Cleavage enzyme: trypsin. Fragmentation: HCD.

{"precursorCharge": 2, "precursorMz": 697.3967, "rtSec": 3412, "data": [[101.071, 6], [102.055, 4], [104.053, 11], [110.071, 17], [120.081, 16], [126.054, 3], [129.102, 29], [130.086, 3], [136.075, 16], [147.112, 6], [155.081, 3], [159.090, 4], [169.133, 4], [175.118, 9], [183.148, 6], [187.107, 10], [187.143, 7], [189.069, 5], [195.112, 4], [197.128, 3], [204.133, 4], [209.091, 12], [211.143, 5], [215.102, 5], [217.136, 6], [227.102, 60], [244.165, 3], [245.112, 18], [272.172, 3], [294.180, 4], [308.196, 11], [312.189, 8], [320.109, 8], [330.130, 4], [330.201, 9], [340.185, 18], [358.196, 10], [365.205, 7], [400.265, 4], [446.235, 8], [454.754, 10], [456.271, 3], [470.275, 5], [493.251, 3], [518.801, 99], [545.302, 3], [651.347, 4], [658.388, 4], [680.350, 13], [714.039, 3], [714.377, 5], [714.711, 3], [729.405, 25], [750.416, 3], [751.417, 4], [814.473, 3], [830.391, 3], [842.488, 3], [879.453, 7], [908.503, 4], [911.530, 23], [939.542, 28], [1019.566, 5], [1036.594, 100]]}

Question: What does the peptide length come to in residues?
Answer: 12 residues.

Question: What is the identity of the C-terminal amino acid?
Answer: K, lysine.

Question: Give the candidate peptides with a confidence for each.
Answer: (+42.01)-TTLPPLPMTRPK [near certain, 99%]

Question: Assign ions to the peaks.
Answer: [(104.053, "imm. M"), (129.102, "y1-H2O"), (130.086, "y1-NH3"), (147.112, "y1"), (183.148, "int(LP-CO)"), (195.112, "int(PP)"), (211.143, "int(LP)"), (227.102, "b2-H2O"), (244.165, "y2"), (245.112, "b2"), (294.180, "int(TLP-H2O)"), (308.196, "int(LPP)"), (312.189, "int(TLP)"), (330.201, "a3"), (340.185, "b3-H2O"), (358.196, "b3"), (365.205, "y6++"), (400.265, "y3"), (470.275, "y8++"), (518.801, "y9++"), (729.405, "y6"), (842.488, "y7"), (939.542, "y8"), (1019.566, "y9-NH3"), (1036.594, "y9")]

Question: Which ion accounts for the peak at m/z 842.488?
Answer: Assignment for m/z 842.488: y7, i.e. the last 7 residues (LPMTRPK), charge 1+.